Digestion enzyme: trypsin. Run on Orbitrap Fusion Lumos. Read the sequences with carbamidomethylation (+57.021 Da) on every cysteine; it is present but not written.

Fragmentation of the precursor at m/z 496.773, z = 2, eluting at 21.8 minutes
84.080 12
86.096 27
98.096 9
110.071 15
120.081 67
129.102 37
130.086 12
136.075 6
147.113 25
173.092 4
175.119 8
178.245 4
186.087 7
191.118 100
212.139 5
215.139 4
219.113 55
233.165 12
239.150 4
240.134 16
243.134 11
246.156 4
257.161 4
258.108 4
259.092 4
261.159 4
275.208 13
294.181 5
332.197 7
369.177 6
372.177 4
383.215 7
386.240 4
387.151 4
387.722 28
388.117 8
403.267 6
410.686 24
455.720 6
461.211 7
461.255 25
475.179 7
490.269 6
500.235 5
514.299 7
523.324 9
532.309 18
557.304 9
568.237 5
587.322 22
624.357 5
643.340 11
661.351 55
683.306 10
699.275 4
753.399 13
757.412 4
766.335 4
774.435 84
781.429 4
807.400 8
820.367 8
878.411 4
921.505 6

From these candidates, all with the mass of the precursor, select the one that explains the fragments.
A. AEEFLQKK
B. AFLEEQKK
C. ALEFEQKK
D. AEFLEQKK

The answer is B. The matched b and y ions number 5 for A, 11 for B, 6 for C and 6 for D.

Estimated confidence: 0.99
Annotation:
84.080 → imm K-NH3
86.096 → imm L/I
120.081 → imm F
129.102 → y1-H2O+
130.086 → y1-NH3+
147.113 → y1+
191.118 → a2+
215.139 → int. LE-CO
219.113 → b2+
233.165 → int. FL-CO
243.134 → int. LE
257.161 → int. QK
258.108 → int. EQ
259.092 → int. EE
261.159 → int. FL
275.208 → y2+
332.197 → b3+
372.177 → int. LEE
386.240 → y3-NH3+
387.151 → int. EEQ
387.722 → y6++
403.267 → y3+
461.255 → y7++
500.235 → int. LEEQ
514.299 → y4-H2O+
532.309 → y4+
643.340 → y5-H2O+
661.351 → y5+
757.412 → y6-NH3+
774.435 → y6+
921.505 → y7+
Probably mixed in: ATHEEMFK/2 at m/z 496.73, with b2+ 173.092, y2+ 294.181, b5+ 568.237, y5+ 683.306, b6+ 699.275, y6+ 820.367